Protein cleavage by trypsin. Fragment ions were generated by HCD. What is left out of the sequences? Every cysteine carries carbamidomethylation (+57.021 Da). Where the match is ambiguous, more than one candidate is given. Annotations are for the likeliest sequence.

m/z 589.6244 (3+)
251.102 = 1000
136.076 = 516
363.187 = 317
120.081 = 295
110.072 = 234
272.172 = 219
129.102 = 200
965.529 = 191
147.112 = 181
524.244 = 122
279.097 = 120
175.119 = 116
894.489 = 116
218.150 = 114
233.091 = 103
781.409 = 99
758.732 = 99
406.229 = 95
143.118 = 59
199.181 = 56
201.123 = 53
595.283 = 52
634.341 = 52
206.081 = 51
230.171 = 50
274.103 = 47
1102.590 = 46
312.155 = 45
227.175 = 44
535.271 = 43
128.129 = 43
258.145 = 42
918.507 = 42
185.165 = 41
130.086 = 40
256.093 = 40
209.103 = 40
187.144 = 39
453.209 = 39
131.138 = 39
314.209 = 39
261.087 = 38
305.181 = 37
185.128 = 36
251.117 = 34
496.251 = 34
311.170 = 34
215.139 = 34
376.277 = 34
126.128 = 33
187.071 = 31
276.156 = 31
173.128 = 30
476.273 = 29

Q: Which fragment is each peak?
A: y1 +K 147.112 | y2 +A 218.150 | y3 +S 305.181 | y4 +T 406.229 | y5 +E 535.271 | y6 +V 634.341 | y7 +F 781.409 | y8 +I 894.489 | y9 +A 965.529 | y10 +H 1102.590 | b2 +DY 279.097 | y1-H2O 129.102 | y1-NH3 130.086 | y2-NH3 201.123 | b2-H2O 261.087 | a2 251.102 | internal AI 185.128 | internal AD 187.071 | internal HA 209.103 | internal ADS-H2O 256.093 | internal ADS 274.103 | internal DSIH 453.209 | Imm-H 110.072 | Imm-F 120.081 | Imm-Y 136.076

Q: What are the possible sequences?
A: DYADSIHAIFVETSAK [confident]

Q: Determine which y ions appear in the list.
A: y1, y2, y3, y4, y5, y6, y7, y8, y9 and y10.